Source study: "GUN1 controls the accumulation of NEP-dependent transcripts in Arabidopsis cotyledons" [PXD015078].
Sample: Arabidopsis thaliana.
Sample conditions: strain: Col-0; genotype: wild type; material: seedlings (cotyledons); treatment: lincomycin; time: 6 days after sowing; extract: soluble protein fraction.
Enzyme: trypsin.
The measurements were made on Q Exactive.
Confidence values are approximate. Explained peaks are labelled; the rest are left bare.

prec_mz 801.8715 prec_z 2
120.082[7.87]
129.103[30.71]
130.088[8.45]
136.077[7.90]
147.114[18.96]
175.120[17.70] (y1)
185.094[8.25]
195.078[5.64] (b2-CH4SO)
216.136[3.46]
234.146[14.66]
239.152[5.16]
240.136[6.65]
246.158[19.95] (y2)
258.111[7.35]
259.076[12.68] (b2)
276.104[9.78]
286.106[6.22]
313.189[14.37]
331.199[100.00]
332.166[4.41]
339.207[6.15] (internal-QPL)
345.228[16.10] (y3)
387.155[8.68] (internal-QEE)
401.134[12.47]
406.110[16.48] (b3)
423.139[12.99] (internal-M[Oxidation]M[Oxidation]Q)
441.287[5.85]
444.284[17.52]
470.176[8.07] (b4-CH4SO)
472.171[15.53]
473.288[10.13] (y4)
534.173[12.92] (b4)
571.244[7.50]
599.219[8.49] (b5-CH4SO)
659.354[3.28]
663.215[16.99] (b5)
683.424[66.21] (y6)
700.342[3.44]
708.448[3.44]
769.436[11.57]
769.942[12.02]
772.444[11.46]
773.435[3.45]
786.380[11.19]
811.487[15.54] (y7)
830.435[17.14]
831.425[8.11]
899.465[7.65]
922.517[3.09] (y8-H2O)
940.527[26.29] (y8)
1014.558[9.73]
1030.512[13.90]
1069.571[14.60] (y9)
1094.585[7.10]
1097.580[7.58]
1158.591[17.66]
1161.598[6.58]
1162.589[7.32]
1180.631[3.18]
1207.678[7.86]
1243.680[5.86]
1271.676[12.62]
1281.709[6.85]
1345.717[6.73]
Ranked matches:
  [Gln->pyro-Glu]-QM[Oxidation]M[Oxidation]QEEQPLQVAR, 0.99
Mods: cyclisation to pyroglutamate on the N-terminus, oxidation on M2 and oxidation on M3
Precursor error: +6.7 ppm
Intensity explained: 37%
Cleavages seen: 10 of 12
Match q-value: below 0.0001
Residues the ladder does not order: Q1-M2, P8-L9